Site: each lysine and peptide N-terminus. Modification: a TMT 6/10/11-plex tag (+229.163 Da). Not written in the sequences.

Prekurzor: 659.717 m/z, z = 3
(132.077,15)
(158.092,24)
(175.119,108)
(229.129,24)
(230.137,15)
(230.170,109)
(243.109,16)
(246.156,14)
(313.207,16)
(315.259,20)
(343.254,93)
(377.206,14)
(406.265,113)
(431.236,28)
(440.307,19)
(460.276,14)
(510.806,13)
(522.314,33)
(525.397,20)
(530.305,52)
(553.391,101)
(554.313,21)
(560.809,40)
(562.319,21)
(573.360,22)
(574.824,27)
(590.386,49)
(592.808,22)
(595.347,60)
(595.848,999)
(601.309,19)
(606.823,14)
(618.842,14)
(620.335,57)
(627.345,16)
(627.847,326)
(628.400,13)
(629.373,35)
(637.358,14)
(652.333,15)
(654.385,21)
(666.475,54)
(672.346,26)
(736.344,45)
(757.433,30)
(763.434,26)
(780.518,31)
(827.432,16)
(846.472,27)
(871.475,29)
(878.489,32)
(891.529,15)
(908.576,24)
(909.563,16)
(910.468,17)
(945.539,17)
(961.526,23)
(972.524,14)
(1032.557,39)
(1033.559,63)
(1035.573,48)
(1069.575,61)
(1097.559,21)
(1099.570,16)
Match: LPILNQPTNQVVANAR (0.99)
PTMs: only the fixed ones | Molecular formula: C84[13C]4H150N25[15N]O25 | Theoretical neutral mass: 1976.1370 Da | Share of listed intensity explained: 26% | Measured neutral mass: 1976.129 Da | Stretches of unproven order: A13-N14
Assigned peaks:
* 230.170 = whole tag
* 175.119 = y1
* 553.391 = b3
* 343.254 = b1
* 1069.575 = y10
* 666.475 = b4
* 530.305 = y5
* 629.373 = y6
* 780.518 = b5
* 757.433 = y7
* 871.475 = y8
* 431.236 = y4
* 908.576 = b6
* 229.129 = y2-NH3
* 158.092 = y1-NH3
* 315.259 = a1
* 525.397 = a3
* 440.307 = b2
* 246.156 = y2
* 972.524 = y9

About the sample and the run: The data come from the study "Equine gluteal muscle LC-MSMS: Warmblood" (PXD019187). Species: Equus caballus. Sample details: strain: Warmblood; material: gluteus medius muscle; mixed groups: myofibrillar myopathy and control horses in one TMT10 set; extract: RIPA buffer protein extract, tryptic peptides. Digestion was done with trypsin. The spectra were recorded on Q Exactive HF.